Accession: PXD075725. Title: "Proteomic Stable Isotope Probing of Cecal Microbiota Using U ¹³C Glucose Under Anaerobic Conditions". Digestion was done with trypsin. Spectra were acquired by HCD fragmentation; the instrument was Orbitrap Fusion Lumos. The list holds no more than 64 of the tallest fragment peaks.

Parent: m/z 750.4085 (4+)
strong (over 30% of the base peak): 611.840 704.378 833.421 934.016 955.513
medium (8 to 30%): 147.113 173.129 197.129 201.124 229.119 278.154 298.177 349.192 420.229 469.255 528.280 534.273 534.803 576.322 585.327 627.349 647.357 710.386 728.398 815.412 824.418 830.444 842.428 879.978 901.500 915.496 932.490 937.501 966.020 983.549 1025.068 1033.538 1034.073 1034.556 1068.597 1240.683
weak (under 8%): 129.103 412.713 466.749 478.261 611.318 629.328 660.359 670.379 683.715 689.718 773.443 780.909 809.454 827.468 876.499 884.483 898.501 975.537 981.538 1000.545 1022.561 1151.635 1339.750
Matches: not identified
Precursor neutral mass: 2997.605 Da